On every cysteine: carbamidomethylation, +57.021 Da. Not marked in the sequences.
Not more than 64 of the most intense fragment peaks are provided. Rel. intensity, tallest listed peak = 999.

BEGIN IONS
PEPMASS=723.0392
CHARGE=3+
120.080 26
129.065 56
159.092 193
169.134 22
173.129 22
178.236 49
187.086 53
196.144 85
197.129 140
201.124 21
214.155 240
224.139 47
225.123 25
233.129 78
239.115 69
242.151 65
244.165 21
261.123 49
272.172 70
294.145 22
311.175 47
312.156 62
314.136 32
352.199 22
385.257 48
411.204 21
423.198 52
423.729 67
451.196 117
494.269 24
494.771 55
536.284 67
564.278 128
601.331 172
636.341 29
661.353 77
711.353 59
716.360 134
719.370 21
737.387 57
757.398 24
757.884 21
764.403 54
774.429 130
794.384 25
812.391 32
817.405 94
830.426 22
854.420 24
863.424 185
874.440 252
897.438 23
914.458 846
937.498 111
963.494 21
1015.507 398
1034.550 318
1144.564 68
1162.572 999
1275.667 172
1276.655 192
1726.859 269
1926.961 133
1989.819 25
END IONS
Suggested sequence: QISLPDTHIFTPTDSEIPR 0.99
Modified residues: none
Elemental formula: C96H151N25O32
Calculated mass: 2166.0957 Da
Mass error: +0.0 ppm
Intensity explained: 64%
Cleavages seen: 11 of 18
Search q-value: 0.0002
Protein match: Uncharacterized protein LOC113504835 isoform X1 (LOC113504835, A0A7E5WR35)
Protein's organism: Trichoplusia ni
Neutral mass: 2166.096 Da
Explained peaks: 272.172 (y2) | 385.257 (y3) | 601.331 (y5) | 716.360 (y6) | 817.405 (y7) | 914.458 (y8) | 1015.507 (y9) | 1162.572 (y10) | 1275.667 (y11) | 863.424 (y15(2+)) | 963.494 (y17(2+)) | 242.151 (b2) | 897.438 (y8-NH3) | 1144.564 (y10-H2O) | 854.420 (y15-H2O(2+)) | 224.139 (b2-H2O) | 225.123 (b2-NH3) | 311.175 (b3-H2O) | 312.156 (b3-NH3) | 636.341 (b6-H2O) | 737.387 (b7-H2O) | 874.440 (b8-H2O) | 494.269 (b9-H2O(2+)) | 214.155 (a2) | 173.129 (int(IS-CO)) | 201.124 (int(IS)) | 239.115 (int(TH)) | 314.136 (int(PDT)) | 352.199 (int(THI)) | 451.196 (int(PDTH)) | 564.278 (int(PDTHI)) | 120.080 (imm F)

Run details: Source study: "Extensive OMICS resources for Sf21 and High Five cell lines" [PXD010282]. Species listed for the study: Spodoptera frugiperda and Trichoplusia ni. Sample details: strain: High Five; material: cells; extract: tryptic peptides, high pH reversed-phase prefractionated; method: MaxQuant Andromeda peak list, HCD FTMS. Proteins were digested with trypsin. These are deconvoluted peaks, so an ion of higher charge, the precursor included, can appear at its 1+ m/z.